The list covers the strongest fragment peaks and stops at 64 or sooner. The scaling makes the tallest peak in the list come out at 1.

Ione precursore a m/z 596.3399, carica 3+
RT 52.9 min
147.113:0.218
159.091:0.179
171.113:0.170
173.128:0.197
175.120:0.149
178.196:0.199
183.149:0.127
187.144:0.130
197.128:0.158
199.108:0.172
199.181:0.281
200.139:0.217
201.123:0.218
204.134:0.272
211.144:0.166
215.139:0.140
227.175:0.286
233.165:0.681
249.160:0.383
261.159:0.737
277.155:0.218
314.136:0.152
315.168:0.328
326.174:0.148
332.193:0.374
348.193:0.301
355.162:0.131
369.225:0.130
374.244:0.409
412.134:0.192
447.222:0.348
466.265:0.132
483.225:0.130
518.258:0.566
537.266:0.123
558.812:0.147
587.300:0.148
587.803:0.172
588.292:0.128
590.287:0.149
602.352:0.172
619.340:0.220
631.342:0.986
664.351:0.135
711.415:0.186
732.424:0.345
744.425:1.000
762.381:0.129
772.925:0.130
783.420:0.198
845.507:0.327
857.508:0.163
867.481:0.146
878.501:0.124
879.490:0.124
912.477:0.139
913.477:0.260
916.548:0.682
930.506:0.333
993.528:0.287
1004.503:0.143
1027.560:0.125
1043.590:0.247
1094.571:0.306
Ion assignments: 744.425 (y6); 631.342 (y5); 261.159 (b2); 233.165 (a2); 518.258 (y4); 374.244 (b3); 332.193 (y2); 447.222 (y3); 930.506 (b8); 315.168 (y2-NH3); 227.175 (internal LL); 199.181 (internal LL-CO); 204.134 (y1); 913.477 (b8-NH3); 1043.590 (b9); 857.508 (y7); 197.128 (internal LT-H2O); 215.139 (internal LT); 187.144 (internal LT-CO)
Candidate: IFLLTNNNLLLADQK[Carbamidomethyl] 0.65; else other 0.35

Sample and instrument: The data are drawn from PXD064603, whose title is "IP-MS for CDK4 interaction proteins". The origin of the sample is Homo sapiens. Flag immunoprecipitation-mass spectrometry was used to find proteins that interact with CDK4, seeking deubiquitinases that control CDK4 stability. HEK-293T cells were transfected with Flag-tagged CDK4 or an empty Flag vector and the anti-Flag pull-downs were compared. Proteins were subjected to digestion with trypsin. Data were collected with HCD fragmentation on Orbitrap Fusion Lumos.